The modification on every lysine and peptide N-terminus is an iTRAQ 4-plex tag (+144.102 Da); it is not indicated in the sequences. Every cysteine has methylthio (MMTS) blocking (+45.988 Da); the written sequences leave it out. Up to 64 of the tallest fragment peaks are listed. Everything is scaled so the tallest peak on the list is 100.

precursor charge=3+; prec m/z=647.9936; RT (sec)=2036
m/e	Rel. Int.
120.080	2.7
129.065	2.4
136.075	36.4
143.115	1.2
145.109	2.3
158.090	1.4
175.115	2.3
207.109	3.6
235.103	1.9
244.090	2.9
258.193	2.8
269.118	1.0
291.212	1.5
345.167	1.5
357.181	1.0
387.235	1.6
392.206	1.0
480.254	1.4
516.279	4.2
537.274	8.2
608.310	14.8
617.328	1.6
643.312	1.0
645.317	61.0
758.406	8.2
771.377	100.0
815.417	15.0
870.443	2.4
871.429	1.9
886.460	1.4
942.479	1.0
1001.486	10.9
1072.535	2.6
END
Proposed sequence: IEEELGADAVYAGASFR
Confidence in the match: 0.99
Modifications: only the fixed ones; Theoretical neutral mass: 1940.9602 Da; Mass error: -0.6 ppm; Intensity explained: 94%; Bonds covered: 13 of 16; Protein's organism: Corchorus olitorius; Measured neutral mass: 1940.959 Da
Assigned peaks: {"y4": 480.254, "y5": 537.274, "y6": 608.310, "y7": 771.377, "y8": 870.443, "b1": 258.193, "b2": 387.235, "b3": 516.279, "b4": 645.317, "b5": 758.406, "b6": 815.417, "b7": 886.460, "b8": 1001.486, "b9": 1072.535, "y1-NH3": 158.090, "a4": 617.328, "int(GA)": 129.065, "int(GAD)": 244.090, "immonium F": 120.080, "immonium Y": 136.075, "whole tag": 145.109}

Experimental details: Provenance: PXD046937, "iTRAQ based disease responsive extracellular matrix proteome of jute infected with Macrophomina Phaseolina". The biological source of the sample is Corchorus olitorius. The sample: run type: fraction series; material: seedling extracellular matrix; extract: CaCl2-extracted cell wall proteins; itraq mix: uninfected control (114), Macrophomina phaseolina infected 24 h (115), 48 h (116), 96 h (117); fraction: SCX fraction 4. The proteins had been digested by trypsin. Mass spectrometer used: TripleTOF 6600.